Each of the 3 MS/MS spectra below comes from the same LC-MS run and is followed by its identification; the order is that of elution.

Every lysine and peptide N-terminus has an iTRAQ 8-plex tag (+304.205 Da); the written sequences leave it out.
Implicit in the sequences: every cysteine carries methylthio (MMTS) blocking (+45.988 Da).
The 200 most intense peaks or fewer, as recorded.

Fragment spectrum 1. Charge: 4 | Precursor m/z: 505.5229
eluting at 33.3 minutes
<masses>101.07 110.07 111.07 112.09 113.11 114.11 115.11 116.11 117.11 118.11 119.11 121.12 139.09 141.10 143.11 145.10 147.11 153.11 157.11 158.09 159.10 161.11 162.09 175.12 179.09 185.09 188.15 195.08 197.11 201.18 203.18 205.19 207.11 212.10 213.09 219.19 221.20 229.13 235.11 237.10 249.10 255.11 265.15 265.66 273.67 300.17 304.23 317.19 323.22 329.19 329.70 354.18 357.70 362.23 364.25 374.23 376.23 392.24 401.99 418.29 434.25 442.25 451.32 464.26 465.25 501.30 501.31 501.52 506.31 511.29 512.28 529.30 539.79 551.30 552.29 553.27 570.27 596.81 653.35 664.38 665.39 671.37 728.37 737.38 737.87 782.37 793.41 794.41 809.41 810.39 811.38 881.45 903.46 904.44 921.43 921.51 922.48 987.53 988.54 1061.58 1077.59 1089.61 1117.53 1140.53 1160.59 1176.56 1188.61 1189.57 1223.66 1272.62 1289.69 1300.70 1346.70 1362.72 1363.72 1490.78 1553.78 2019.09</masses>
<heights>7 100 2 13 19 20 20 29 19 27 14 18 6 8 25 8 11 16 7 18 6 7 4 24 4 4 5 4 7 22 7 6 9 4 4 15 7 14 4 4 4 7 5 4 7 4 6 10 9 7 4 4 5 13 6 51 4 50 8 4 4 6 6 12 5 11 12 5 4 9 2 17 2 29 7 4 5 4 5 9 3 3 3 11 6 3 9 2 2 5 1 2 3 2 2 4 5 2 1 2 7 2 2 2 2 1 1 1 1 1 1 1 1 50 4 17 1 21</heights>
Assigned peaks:
110.07 → H immonium
1362.72 → y12
392.24 → b1
551.30 → y5
116.11 → reporter ion
118.11 → reporter ion
175.12 → y1
115.11 → reporter ion
114.11 → reporter ion
117.11 → reporter ion
113.11 → reporter ion
121.12 → reporter ion
158.09 → y1-NH3
529.30 → b2
1490.78 → y13
229.13 → y2-NH3
119.11 → reporter ion
112.09 → R-NH3 immonium
501.31 → a2
464.26 → y4
737.38 → y13-NH3++
317.19 → y3
664.38 → y6
511.29 → b2-H2O
207.11 → int(SF-CO)
793.41 → y7
101.07 → Q immonium
329.19 → b3++
1077.59 → y9
364.25 → a1
442.25 → int(GLDR)
159.10 → y3++
265.15 → b2++
357.70 → b4++
653.35 → y11++
300.17 → y3-NH3
235.11 → int(SF)
1363.72 → y12 iso1
596.81 → y10++
903.46 → y8-H2O
665.39 → y6 iso1
904.44 → y8-NH3
111.07 → H immonium iso1
794.41 → y7 iso1
Possible identities:
* SHQGLDRQELSFAAR - high, 99%
Cleavages seen: 12 of 14; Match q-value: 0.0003; Measured neutral mass: 2018.062 Da; Order not shown by the fragments: R7-Q8

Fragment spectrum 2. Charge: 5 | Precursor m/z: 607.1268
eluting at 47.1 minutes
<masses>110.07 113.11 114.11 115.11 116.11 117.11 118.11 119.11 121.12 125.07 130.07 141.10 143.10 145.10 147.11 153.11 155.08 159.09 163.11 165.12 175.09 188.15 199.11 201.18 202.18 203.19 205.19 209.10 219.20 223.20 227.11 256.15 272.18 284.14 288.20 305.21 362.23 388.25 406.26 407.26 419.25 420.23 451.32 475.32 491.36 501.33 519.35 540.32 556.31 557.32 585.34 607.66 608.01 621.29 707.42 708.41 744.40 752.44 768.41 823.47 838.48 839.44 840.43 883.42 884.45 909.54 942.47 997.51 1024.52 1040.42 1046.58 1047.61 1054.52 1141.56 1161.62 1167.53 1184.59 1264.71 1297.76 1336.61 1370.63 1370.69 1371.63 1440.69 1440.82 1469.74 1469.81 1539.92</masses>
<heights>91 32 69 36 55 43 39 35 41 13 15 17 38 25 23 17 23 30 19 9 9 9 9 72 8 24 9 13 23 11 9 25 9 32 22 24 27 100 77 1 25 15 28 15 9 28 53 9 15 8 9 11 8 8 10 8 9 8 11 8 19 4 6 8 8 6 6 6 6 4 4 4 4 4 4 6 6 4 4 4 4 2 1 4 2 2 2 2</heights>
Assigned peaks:
110.07 → H immonium
406.26 → b1
114.11 → reporter ion
116.11 → reporter ion
519.35 → b2
117.11 → reporter ion
121.12 → reporter ion
118.11 → reporter ion
115.11 → reporter ion
119.11 → reporter ion
113.11 → reporter ion
159.09 → W immonium
451.32 → y1
501.33 → b2-H2O
838.48 → y4
707.42 → y3
491.36 → a2
1046.58 → y6
Possible identities:
* TIPWLENRVPENTMHAMQQK - fairly high, 90%
Cleavages seen: 6 of 19; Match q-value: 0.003; Measured neutral mass: 3030.598 Da; Order not shown by the fragments: P3-M14, H15-A16

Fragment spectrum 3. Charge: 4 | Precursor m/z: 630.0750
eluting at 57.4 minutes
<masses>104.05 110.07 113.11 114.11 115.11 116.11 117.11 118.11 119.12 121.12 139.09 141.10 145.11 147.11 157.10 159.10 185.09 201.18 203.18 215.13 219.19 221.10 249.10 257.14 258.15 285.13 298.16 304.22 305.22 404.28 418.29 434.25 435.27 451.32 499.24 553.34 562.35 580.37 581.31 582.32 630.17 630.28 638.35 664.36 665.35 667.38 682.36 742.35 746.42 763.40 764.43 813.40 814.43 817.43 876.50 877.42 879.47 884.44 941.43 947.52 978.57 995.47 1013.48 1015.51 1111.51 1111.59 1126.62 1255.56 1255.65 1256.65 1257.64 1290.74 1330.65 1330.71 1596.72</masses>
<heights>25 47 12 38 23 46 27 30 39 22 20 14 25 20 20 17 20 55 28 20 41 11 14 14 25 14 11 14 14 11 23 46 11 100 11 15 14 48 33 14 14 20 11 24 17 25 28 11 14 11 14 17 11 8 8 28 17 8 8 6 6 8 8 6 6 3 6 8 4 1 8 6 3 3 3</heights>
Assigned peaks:
451.32 → y1
580.37 → y2
110.07 → H immonium
116.11 → reporter ion
434.25 → b1
119.12 → reporter ion
114.11 → reporter ion
118.11 → reporter ion
877.42 → b12++
682.36 → b3
117.11 → reporter ion
667.38 → y3
104.05 → M immonium
664.36 → b3-H2O
115.11 → reporter ion
121.12 → reporter ion
813.40 → b4
879.47 → y5
746.42 → y4-H2O
562.35 → y2-H2O
113.11 → reporter ion
1013.48 → b6
817.43 → y11++
884.44 → b5
995.47 → b6-H2O
Possible identities:
* EFTMAEIEHFVDPSEK - high, 99%
Cleavages seen: 10 of 15; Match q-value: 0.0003; Measured neutral mass: 2516.271 Da; Order not shown by the fragments: F2-T3, I7-V11

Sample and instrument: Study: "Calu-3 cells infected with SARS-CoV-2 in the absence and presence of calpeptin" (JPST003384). This one is from Homo sapiens. Conditions of this sample: strain: Calu-3; material: cells. Protein cleavage by trypsin. The mass spectrometer was TripleTOF 5600.